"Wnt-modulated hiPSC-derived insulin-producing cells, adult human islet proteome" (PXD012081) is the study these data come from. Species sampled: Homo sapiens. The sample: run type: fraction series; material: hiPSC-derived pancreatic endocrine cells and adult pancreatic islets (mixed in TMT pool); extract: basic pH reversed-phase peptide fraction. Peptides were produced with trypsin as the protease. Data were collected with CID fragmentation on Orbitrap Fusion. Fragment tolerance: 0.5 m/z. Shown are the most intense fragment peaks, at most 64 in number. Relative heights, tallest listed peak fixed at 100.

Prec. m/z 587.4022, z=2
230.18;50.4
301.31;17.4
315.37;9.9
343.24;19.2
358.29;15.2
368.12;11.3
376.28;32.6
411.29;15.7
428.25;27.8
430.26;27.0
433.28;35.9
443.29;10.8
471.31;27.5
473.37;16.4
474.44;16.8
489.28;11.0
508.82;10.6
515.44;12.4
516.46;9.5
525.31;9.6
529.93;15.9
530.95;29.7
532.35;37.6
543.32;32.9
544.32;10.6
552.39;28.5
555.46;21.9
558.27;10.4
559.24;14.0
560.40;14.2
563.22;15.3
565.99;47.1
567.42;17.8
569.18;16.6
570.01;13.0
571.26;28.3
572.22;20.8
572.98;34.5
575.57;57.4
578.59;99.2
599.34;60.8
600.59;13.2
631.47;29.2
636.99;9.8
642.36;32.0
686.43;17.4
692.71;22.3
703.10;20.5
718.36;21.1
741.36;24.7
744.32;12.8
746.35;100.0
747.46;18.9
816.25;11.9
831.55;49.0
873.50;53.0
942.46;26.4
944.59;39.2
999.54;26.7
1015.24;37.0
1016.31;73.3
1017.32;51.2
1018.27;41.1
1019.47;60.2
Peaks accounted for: b1 (343.24), y1-H2O (358.29), y1 (376.28), b2 (430.26), y2 (433.28), a3 (515.44), b3-H2O (525.31), y3 (532.35), b3 (543.32), b3 M+1 (544.32), parent-H2O++ (578.59), y4 (631.47), b4 (642.36), b5 (741.36), y6 (831.55)
Candidates, best first: {"(tmt)-LSLVVGK(tmt)": 0.99}
Elemental formula: C49[13C]8H102N10[15N]2O13
Explained intensity: 26%
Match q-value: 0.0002
Protein: Protein DOP1B (DOP1B, Q9Y3R5)
Organism: Homo sapiens
Residues whose order the peaks leave open: none